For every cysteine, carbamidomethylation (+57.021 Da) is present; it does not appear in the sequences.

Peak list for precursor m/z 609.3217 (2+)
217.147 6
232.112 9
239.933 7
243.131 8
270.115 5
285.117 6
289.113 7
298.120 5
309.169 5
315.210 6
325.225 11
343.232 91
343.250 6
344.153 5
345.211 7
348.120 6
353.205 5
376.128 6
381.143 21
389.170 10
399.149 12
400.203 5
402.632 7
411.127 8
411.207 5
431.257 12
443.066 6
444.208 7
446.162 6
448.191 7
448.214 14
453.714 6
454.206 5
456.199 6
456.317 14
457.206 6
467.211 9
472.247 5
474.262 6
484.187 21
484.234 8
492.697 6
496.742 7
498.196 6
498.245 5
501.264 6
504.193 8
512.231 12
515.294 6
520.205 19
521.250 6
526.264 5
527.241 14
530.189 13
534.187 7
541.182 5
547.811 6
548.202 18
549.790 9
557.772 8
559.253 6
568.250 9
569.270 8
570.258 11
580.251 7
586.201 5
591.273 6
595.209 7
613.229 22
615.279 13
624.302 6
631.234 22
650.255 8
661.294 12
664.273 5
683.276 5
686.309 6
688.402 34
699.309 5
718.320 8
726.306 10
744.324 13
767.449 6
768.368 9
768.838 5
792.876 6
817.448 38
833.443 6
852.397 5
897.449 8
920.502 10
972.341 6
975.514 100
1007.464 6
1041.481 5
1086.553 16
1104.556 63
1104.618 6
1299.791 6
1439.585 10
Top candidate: IEGTEMTLPVK - 0.99
PTMs: none | Formula: C53H92N12O18S | Mass error: -7.0 ppm | Explained intensity: 36% | Cleavages seen: 6 of 10 | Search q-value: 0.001 | Observed mass: 1216.629 Da | Residues whose order the peaks leave open: G3-T4, M6-T7, P9-K11
Identified fragments:
y3	343.232
y4	456.317
y6	688.402
y7	817.448
y9	975.514
y10	1104.556
b2	243.131
y3-H2O	325.225
y10-H2O	1086.553
b5-H2O	512.231
b7-H2O	744.324

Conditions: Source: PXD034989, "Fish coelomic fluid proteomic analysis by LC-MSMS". The sample was digested using trypsin. Run on timsTOF Pro.